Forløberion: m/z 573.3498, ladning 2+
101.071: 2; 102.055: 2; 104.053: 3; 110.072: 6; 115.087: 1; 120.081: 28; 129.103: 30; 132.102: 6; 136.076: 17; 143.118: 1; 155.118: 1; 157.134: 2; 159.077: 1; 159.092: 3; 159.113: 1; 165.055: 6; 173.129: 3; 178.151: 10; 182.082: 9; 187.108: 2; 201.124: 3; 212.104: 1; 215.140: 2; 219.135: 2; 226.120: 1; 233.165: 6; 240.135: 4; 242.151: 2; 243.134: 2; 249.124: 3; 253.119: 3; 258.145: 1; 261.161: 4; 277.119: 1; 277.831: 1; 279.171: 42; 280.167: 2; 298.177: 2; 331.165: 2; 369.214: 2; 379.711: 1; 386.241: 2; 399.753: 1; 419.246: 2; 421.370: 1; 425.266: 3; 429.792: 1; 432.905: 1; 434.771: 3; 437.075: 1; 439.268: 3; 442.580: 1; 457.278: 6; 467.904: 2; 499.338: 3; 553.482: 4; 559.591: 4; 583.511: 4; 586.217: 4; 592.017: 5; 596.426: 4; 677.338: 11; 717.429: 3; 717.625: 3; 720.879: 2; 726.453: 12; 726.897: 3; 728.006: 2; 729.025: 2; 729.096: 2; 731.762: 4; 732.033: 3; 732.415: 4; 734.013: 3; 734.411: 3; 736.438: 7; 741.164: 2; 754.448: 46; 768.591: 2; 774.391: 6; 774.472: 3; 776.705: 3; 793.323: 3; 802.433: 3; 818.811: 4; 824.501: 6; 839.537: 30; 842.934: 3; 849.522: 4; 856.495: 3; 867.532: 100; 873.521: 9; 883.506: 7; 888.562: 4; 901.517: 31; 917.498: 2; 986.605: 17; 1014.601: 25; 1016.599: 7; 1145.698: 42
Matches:
* KEKAPSIIFI, probability 99%
PTMs: none
Elemental formula: C55H92N12O14
Monoisotopic mass: 1144.6856 Da
Precursor error: -0.5 ppm
Intensity explained: 56%
From protein: 26S proteasome regulatory subunit 6A (PSMC3, P17980)
Location: 276-285
Organism: Homo sapiens
Precursor neutral mass: 1144.685 Da
Peak annotations:
102.055 → Imm-E
120.081 → Imm-F
132.102 → y1
240.135 → b2-H2O
258.145 → b2
261.161 → y2-H2O
279.171 → y2
280.167 → internal-PSI-H2O
298.177 → internal-PSI
369.214 → b3-NH3
386.241 → b3
425.266 → b8-H2O^2+
439.268 → b4-H2O
457.278 → b4
726.453 → a7
736.438 → b7-H2O
754.448 → b7
839.537 → a8
849.522 → b8-H2O
867.532 → b8
888.562 → y8
986.605 → a9
1014.601 → b9
1145.698 → precursor

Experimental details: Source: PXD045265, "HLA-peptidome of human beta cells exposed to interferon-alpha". The sample is from Homo sapiens. Experimental condition: strain: ECN90 beta-cell line; material: pancreatic beta cells; treatment: interferon-alpha; fraction: even HPLC fractions pool. There was no protease digestion in this experiment. Instrument | Q Exactive HF.